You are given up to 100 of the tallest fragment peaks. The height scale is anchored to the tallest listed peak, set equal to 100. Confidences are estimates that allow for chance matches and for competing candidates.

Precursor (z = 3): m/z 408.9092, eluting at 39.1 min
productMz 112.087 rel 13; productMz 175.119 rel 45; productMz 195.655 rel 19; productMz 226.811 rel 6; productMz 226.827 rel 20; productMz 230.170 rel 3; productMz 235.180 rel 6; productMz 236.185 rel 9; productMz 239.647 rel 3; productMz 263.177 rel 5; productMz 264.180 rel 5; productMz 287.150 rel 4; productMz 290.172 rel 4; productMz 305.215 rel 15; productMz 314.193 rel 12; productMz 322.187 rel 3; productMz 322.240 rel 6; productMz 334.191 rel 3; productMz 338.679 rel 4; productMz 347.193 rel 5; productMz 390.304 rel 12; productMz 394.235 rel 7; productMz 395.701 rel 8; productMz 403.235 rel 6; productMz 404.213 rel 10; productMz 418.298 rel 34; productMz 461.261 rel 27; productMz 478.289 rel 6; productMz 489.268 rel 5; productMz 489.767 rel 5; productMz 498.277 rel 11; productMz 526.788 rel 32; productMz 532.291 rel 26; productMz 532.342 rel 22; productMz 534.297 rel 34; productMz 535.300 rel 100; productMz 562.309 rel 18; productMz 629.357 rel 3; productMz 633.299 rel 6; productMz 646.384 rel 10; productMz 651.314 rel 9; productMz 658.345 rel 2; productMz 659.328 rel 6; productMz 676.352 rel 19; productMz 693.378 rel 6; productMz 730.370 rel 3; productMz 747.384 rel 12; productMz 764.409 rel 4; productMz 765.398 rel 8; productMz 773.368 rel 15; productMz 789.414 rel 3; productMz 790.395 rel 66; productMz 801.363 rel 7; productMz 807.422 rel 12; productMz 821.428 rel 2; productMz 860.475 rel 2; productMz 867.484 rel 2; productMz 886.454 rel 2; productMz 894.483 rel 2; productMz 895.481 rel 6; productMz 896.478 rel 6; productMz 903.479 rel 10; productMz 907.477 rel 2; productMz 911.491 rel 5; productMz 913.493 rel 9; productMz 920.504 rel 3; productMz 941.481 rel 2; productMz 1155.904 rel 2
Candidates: {"(+304.21)-INNTFRR": "high"}
Modifications: a TMTpro tag on the N-terminus
Matched peaks:
m/z 112.09: immonium R-17
m/z 175.12: y1
m/z 239.65: y3(2+)
m/z 290.17: y4(2+)
m/z 305.22: cleaved tag
m/z 314.19: y2-17
m/z 338.68: y5-17(2+)
m/z 347.19: y5(2+)
m/z 390.30: a1
m/z 395.70: y6-17(2+)
m/z 403.24: parent-17(3+)
m/z 404.21: y6(2+)
m/z 418.30: b1
m/z 461.26: y3-17
m/z 478.29: y3
m/z 532.34: b2
m/z 562.31: y4-17
m/z 629.36: b3-17
m/z 646.38: b3
m/z 676.35: y5-17
m/z 693.38: y5
m/z 789.41: y6-18
m/z 790.40: y6-17
m/z 807.42: y6

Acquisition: Enzyme used for proteolysis: trypsin. The mass spectrometer used for acquisition was Orbitrap Fusion Lumos.